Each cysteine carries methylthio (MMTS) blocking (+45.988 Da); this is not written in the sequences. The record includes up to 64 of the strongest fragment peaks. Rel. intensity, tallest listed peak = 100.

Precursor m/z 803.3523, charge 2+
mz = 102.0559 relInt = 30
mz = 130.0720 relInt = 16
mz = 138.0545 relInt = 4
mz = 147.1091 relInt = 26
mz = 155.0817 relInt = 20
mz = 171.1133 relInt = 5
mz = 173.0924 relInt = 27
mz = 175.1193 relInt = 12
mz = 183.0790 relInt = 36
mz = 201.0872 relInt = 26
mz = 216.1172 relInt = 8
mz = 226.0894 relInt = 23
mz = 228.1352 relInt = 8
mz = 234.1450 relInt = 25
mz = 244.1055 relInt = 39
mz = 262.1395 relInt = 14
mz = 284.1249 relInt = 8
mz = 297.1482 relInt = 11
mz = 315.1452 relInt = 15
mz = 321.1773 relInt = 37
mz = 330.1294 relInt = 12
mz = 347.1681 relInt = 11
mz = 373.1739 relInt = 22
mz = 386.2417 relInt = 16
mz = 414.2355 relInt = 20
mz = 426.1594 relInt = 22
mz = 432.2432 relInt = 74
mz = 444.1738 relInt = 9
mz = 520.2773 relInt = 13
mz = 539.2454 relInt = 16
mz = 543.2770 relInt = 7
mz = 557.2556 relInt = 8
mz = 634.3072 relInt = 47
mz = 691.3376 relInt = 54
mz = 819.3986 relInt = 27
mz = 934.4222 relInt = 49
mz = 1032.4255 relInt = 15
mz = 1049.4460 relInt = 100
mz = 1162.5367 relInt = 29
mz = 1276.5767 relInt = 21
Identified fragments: 234.1450 = y2 +SK | 321.1773 = y3 +S | 520.2773 = y5 +QA | 691.3376 = y7 +GN | 819.3986 = y8 +Q | 934.4222 = y9 +D | 1049.4460 = y10 +D | 1162.5367 = y11 +L | 1276.5767 = y12 +N | 201.0872 = b2 +EA | 330.1294 = b3 +E | 444.1738 = b4 +N | 557.2556 = b5 +L | 1032.4255 = y10-NH3 | 183.0790 = b2-H2O | 426.1594 = b4-H2O | 539.2454 = b5-H2O | 102.0559 = a1 | 173.0924 = a2 | 228.1352 = int NL
Peptide matches:
- EAENLDDQGNQASSK	99%
Modified residues: none | Formula: C62H100N20O30 | Calculated mass: 1604.6914 Da | Error: -0.9 ppm | Explained intensity: 59% | Protein match: Laminin subunit alpha-4 (LAMA4, A0A8V0YSK9) | Position in protein: 354-368 | Protein's organism: Gallus gallus | Precursor neutral mass: 1604.690 Da | Residues whose order the peaks leave open: E1-A2, G9-N10, Q11-A12, S14-K15

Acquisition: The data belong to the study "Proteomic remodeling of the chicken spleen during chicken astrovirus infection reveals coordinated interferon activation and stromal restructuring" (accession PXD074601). This sample is of Gallus gallus origin. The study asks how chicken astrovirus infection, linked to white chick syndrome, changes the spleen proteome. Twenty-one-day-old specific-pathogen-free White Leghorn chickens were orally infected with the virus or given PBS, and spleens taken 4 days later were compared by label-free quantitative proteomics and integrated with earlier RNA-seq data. The sample was digested using trypsin. The peptides were measured on Q Exactive.